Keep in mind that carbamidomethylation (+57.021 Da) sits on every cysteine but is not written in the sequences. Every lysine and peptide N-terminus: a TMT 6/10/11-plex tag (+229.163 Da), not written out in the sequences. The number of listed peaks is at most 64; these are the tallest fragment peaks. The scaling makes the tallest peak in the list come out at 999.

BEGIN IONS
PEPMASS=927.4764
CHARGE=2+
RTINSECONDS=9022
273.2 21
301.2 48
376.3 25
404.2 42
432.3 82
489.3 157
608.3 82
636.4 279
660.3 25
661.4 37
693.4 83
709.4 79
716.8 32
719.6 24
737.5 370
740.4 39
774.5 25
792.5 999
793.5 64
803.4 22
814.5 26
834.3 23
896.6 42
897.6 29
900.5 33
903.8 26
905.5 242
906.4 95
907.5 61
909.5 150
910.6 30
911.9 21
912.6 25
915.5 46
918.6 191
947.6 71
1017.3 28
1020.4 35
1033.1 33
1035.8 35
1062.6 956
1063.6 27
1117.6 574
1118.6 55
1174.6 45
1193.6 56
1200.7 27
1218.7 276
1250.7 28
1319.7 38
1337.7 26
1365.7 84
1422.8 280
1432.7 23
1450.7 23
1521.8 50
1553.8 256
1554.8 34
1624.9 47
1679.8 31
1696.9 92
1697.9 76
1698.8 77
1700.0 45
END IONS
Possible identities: {"AMGFTPLDMGSLASAR": 0.99}
Mods: only the fixed ones | Calculated monoisotopic mass: 1852.9378 Da | Matched intensity: 77% | Order taken from the database: S14-A15
Peak labels:
301.2  b1
404.2  y4
432.3  b2
489.3  b3
608.3  a4
636.4  b4
661.4  y7
709.4  a5
737.5  b5
774.5  y8-H2O
792.5  y8
793.5  y8 isotope
918.6  prec-H2O++
947.6  b7
1020.4  y10
1062.6  b8
1063.6  b8 isotope
1117.6  y11
1118.6  y11 isotope
1193.6  b9
1200.7  y12-H2O
1218.7  y12
1250.7  b10
1319.7  b11-H2O
1337.7  b11
1365.7  y13
1422.8  y14
1432.7  b12-H2O
1450.7  b12
1521.8  b13
1553.8  y15
1554.8  y15 isotope
1679.8  b15

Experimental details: Sample origin: Mus musculus. Recorded for this sample: strain: NIH3T3; material: cell lysate; extract: biotinylated 20(S)-hydroxycholesterol probe pulldown; method: TMT6plex labelling, real-time search. Proteins were proteolysed with trypsin. Fragmentation was done with CID. Fragments were measured at unit resolution, so match them within 0.5 m/z.